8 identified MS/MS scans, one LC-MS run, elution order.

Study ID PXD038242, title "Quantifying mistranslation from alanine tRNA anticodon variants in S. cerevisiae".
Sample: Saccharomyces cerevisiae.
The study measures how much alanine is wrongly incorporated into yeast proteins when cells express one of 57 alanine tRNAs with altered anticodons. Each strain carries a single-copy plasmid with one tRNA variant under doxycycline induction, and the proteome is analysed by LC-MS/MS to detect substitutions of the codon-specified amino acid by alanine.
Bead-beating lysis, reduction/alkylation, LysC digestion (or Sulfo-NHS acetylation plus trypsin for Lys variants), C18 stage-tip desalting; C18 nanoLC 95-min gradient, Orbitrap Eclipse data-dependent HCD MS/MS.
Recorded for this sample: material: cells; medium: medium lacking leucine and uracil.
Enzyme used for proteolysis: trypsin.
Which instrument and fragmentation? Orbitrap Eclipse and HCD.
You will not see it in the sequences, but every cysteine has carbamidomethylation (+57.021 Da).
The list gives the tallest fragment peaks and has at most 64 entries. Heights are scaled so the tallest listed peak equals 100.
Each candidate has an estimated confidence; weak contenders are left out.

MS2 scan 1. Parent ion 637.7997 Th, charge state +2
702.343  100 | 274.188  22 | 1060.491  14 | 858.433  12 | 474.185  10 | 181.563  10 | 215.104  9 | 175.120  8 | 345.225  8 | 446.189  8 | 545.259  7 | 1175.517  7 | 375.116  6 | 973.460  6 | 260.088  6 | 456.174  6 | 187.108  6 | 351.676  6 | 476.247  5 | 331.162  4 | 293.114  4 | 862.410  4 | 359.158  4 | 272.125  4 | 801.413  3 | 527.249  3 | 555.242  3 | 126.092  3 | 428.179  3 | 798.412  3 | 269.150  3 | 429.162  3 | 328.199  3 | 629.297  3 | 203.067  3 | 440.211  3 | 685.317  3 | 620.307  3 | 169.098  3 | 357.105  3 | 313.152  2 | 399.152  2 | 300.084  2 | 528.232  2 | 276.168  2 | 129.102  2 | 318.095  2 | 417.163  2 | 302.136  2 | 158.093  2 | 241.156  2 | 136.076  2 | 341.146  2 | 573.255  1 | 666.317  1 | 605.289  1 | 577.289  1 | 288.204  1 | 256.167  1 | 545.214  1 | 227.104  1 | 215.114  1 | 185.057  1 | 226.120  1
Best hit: VDSDGVPESDVR
Reliability: near certain, 99%
Annotated peaks: y1-NH3 = 158.093 | y1 = 175.120 | internal-DS-H2O = 185.057 | a2 = 187.108 | internal-DS = 203.067 | b2 = 215.104 | internal-PE = 227.104 | internal-SDG = 260.088 | internal-DGV = 272.125 | y2 = 274.188 | internal-DSD-H2O = 300.084 | b3 = 302.136 | internal-DSD = 318.095 | y6++ = 351.676 | internal-SDGV = 359.158 | internal-DSDG = 375.116 | b4-H2O = 399.152 | b4 = 417.163 | internal-PESD = 429.162 | a5 = 446.189 | b5-H2O = 456.174 | b5 = 474.185 | y4 = 476.247 | internal-PESDV = 528.232 | a6 = 545.259 | b6-H2O = 555.242 | b6 = 573.255 | y5 = 605.289 | y6-NH3 = 685.317 | y6 = 702.343 | y7 = 801.413 | y8 = 858.433 | y9 = 973.460 | y10 = 1060.491 | y11 = 1175.517

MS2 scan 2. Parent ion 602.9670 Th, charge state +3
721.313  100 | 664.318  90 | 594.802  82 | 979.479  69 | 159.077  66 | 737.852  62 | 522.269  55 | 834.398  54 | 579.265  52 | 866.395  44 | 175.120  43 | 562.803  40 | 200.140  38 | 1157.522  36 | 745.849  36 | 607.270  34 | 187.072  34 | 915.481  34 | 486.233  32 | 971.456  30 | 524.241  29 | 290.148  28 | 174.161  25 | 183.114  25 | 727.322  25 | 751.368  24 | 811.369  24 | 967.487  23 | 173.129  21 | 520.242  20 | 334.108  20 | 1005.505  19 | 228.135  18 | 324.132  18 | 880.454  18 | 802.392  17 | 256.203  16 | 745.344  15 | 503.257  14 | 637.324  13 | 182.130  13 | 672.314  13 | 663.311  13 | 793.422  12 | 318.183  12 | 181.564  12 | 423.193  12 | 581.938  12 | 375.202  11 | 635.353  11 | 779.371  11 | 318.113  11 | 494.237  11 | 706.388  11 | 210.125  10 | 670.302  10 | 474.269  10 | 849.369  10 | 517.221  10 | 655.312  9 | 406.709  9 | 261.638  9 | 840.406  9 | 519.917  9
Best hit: M[Oxidation]HSAGK[Acetyl]GISSSAIPYSR
Reliability: very likely, 90%
Annotated peaks: y1 = 175.120 | y4++ = 261.638 | y5++ = 318.183 | y4 = 522.269 | y5 = 635.353 | b6 = 670.302 | y6 = 706.388 | b7 = 727.322 | y7 = 793.422 | b8 = 840.406 | y8 = 880.454 | y9 = 967.487
Further peaks fit a co-eluting peptide: QVLDNLTM[Oxidation]EK (2+), giving b2 = 228.135 | y3 = 423.193 | y4 = 524.241 | y5 = 637.324 | y6 = 751.368 | y7 = 866.395 | y8 = 979.479

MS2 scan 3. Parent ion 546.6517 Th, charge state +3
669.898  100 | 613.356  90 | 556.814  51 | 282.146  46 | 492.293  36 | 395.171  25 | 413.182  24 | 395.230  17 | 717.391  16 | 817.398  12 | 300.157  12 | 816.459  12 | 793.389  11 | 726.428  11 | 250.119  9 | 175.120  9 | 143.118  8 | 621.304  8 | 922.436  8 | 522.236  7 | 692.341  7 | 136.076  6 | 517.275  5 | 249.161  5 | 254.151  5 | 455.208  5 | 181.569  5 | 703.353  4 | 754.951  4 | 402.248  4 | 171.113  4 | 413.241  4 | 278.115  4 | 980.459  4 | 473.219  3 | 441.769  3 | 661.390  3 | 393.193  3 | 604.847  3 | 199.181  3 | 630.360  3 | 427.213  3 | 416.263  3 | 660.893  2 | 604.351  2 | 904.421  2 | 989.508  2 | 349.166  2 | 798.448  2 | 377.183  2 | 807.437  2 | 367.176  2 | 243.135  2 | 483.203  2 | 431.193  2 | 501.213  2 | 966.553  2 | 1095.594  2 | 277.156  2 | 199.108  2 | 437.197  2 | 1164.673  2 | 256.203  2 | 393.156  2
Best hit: EK[Acetyl]LLETRPNVAVAR
Reliability: near certain, 99%
Annotated peaks: imm K(ac) = 143.118 | y1 = 175.120 | internal-LE = 243.135 | b2-H2O = 282.146 | b2 = 300.157 | b3-H2O = 395.230 | b3 = 413.241 | y4 = 416.263 | y8++ = 441.769 | y9++ = 492.293 | y10++ = 556.814 | y11-H2O++ = 604.351 | y11-NH3++ = 604.847 | y11++ = 613.356 | y12-H2O++ = 660.893 | y12-NH3++ = 661.390 | y12++ = 669.898 | y7 = 726.428 | y13++ = 754.951 | y9-NH3 = 966.553 | y10-NH3 = 1095.594
Further peaks fit a co-eluting peptide: GLETAVESMR (2+), giving b2 = 171.113 | y3 = 393.193 | y4 = 522.236 | y5 = 621.304 | y6 = 692.341 | y7 = 793.389 | y8 = 922.436

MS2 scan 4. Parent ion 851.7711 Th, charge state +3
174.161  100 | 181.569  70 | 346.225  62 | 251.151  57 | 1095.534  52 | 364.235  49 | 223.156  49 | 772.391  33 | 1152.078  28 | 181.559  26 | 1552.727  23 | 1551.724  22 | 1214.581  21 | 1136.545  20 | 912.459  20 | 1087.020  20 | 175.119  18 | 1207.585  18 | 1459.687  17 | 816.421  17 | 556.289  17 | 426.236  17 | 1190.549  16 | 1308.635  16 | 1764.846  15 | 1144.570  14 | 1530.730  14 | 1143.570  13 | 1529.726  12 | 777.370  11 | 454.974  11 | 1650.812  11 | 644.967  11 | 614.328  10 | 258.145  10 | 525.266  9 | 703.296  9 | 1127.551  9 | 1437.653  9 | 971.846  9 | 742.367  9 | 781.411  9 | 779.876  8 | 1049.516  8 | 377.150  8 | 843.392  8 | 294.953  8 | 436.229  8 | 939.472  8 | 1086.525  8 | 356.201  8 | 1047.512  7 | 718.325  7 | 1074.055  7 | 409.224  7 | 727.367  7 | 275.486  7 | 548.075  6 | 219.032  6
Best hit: HIIPSK[Acetyl]ANVNETASHNEIFYAR
Reliability: near certain, 99%
Annotated peaks: y1 = 175.119 | a2 = 223.156 | b2 = 251.151 | internal-SK[Acetyl] = 258.145 | b3-H2O = 346.225 | b3 = 364.235 | y3 = 409.224 | internal-PSK[Acetyl]A = 426.236 | y8++ = 525.266 | y4 = 556.289 | b11-H2O++ = 614.328 | y7 = 912.459 | y8 = 1049.516 | y19-H2O++ = 1086.525 | y19-NH3++ = 1087.020 | y19++ = 1095.534 | y9 = 1136.545 | y20-NH3++ = 1143.570 | y20++ = 1152.078 | y10 = 1207.585 | y11 = 1308.635 | y13 = 1551.724 | y13 isotope = 1552.727 | y15 = 1764.846

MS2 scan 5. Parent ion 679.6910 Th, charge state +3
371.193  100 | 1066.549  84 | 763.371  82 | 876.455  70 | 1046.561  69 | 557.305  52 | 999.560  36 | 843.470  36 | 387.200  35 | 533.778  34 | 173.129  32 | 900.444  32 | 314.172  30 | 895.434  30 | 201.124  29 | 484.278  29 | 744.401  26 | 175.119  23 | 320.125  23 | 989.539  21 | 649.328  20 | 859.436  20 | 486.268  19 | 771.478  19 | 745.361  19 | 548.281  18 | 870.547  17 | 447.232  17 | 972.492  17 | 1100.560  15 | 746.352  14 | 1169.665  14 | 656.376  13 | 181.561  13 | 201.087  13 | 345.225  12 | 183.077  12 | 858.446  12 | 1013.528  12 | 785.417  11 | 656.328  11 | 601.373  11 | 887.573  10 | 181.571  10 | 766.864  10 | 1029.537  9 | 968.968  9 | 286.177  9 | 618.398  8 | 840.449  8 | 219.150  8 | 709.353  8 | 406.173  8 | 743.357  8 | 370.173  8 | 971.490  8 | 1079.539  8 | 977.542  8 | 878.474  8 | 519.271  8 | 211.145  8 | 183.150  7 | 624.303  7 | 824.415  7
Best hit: TVISPDPNLSIDEVAVPDR
Reliability: near certain, 99%
Annotated peaks: a2 = 173.129 | y1 = 175.119 | b2 = 201.124 | y3-NH3 = 370.173 | y3 = 387.200 | y4 = 486.268 | y5 = 557.305 | internal-PDPNLS = 624.303 | y6 = 656.376 | y7 = 785.417 | b8 = 824.415 | y8 = 900.444 | y9 = 1013.528 | y10 = 1100.560

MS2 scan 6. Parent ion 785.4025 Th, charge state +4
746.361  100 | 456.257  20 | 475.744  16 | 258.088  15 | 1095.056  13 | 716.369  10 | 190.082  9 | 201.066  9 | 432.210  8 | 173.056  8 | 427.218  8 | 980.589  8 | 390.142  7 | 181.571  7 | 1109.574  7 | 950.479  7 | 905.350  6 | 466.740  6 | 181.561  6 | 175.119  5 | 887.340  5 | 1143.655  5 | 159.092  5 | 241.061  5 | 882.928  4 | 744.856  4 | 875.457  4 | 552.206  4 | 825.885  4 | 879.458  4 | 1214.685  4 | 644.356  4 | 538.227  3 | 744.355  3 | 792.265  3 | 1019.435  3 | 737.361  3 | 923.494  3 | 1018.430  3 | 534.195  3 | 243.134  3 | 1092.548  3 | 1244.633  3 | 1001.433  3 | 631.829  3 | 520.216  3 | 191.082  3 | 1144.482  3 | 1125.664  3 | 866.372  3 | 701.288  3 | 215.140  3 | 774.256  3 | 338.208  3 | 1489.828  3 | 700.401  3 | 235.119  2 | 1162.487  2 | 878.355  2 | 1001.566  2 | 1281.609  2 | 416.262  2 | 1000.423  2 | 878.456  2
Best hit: LNRPFTYAEK[Acetyl]ILYGHLDDPHGQDIQR
Reliability: very likely, 90%
Annotated peaks: y1 = 175.119 | y3 = 416.262 | y7++ = 427.218 | y8-H2O++ = 466.740 | y8++ = 475.744 | b10++ = 631.829 | y6 = 716.369 | y13++ = 744.355 | y13++ isotope = 744.856 | y14++ = 825.885 | b15++ = 923.494 | y8 = 950.479 | b9 = 1092.548 | b18++ = 1095.056 | b10-H2O = 1244.633

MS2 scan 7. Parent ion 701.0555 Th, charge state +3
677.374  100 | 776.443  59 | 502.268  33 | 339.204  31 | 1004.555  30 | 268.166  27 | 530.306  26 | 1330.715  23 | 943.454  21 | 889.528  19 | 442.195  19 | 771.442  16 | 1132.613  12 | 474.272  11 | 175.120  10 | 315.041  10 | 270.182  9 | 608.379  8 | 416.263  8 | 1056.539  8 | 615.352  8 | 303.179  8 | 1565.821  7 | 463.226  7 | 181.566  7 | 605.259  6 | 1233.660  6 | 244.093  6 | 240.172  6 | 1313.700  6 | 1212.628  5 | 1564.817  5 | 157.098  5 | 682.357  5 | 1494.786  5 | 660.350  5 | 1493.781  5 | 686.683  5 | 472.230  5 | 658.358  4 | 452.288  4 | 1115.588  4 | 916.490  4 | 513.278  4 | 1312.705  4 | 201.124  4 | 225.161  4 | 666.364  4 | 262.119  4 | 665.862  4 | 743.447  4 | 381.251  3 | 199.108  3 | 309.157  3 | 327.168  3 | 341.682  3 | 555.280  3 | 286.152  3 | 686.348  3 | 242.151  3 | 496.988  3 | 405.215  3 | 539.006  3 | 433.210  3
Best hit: GVLPK[Acetyl]AYPTQDLVFNLQR
Reliability: near certain, 99%
Annotated peaks: b2 = 157.098 | y1 = 175.120 | internal-PT = 199.108 | internal-PK[Acetyl]-CO = 240.172 | internal-K[Acetyl]A = 242.151 | internal-QD = 244.093 | internal-FN = 262.119 | internal-PK[Acetyl] = 268.166 | b3 = 270.182 | y2-NH3 = 286.152 | y2 = 303.179 | internal-PTQ-H2O = 309.157 | internal-PTQ = 327.168 | internal-PK[Acetyl]A = 339.204 | internal-LPK[Acetyl] = 381.251 | internal-K[Acetyl]AY = 405.215 | y3 = 416.263 | internal-AYPT = 433.210 | internal-PTQD = 442.195 | internal-LPK[Acetyl]A = 452.288 | internal-LVFN = 474.272 | internal-PK[Acetyl]AY = 502.268 | y4-NH3 = 513.278 | y4 = 530.306 | internal-PTQDL = 555.280 | b6 = 608.379 | y5-NH3 = 660.350 | y11++ = 665.862 | y11++ isotope = 666.364 | y5 = 677.374 | a7 = 743.447 | b7 = 771.442 | y6 = 776.443 | y7 = 889.528 | y15++ = 916.490 | y8 = 1004.555 | y9-NH3 = 1115.588 | y9 = 1132.613 | b11 = 1212.628 | y10 = 1233.660 | y11-H2O = 1312.705 | y11-NH3 = 1313.700 | y11 = 1330.715 | y12 = 1493.781 | y12 isotope = 1494.786 | y13 = 1564.817 | y13 isotope = 1565.821

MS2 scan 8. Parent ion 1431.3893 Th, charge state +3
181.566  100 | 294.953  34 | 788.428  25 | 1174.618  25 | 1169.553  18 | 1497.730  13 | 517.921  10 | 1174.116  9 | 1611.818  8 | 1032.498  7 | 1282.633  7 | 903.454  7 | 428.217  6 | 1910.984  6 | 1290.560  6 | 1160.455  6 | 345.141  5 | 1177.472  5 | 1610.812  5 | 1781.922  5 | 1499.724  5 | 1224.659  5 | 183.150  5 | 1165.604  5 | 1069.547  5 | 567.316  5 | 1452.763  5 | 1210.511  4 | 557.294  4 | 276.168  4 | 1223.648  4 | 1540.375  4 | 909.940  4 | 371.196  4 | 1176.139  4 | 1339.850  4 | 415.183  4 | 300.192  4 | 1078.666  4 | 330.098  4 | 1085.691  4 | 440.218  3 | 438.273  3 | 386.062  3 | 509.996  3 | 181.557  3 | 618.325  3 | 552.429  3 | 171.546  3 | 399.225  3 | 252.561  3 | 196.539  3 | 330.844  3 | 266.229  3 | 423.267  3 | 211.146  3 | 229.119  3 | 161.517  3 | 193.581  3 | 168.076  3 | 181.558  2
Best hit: LGQEFADDDGELVSAADIVPIVQEK[Acetyl]LSQIHEDGLNEVTR
Reliability: very likely, 90%
Annotated peaks: y2 = 276.168 | internal-LVS = 300.192 | internal-SAAD = 345.141 | internal-AADI = 371.196 | internal-GELV = 399.225 | internal-DGEL = 415.183 | b4 = 428.217 | internal-PIVQ = 438.273 | internal-PIVQE = 567.316 | y5 = 618.325 | y7 = 788.428 | y8 = 903.454 | y9 = 1032.498 | b11-NH3 = 1160.455 | y20-NH3++ = 1165.604 | y10 = 1169.553 | y20++ = 1174.116 | y20++ isotope = 1174.618 | b11 = 1177.472 | y21++ = 1223.648 | y11 = 1282.633 | b12 = 1290.560 | y13 = 1497.730 | y14 = 1610.812 | y14 isotope = 1611.818